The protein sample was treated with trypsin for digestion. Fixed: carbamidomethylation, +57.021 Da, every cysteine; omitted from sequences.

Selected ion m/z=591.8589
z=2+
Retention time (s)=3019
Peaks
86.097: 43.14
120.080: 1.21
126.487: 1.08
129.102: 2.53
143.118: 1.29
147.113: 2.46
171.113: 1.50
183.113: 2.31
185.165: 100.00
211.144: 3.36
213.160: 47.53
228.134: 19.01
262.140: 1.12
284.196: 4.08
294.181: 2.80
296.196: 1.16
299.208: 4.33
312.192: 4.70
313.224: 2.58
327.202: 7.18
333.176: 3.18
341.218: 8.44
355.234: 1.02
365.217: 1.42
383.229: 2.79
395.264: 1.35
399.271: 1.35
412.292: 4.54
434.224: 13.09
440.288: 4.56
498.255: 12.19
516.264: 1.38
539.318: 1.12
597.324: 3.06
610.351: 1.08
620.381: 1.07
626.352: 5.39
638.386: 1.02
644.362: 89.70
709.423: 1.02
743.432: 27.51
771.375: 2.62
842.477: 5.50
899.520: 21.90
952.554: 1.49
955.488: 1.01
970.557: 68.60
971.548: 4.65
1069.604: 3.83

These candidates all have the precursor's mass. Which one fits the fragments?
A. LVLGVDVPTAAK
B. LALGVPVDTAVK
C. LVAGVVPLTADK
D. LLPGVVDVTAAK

Answer C: LVAGVVPLTADK.

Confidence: almost certain, 99%
Fragment matches:
mz,ion
147.113,y(1)
262.140,y(2)
333.176,y(3)
434.224,y(4)
644.362,y(6)
743.432,y(7)
899.520,y(9)
970.557,y(10)
213.160,b(2)
284.196,b(3)
341.218,b(4)
440.288,b(5)
129.102,y(1)-H2O
626.352,y(6)-H2O
952.554,y(10)-H2O
185.165,a(2)
313.224,a(4)
412.292,a(5)
143.118,internal-VA-CO
171.113,internal-VA
211.144,internal-PL
228.134,internal-VAG
294.181,internal-PLT-H2O
296.196,internal-VVP
312.192,internal-PLT
327.202,internal-VAGV
383.229,internal-PLTA
498.255,internal-PLTAD
86.097,immonium L/I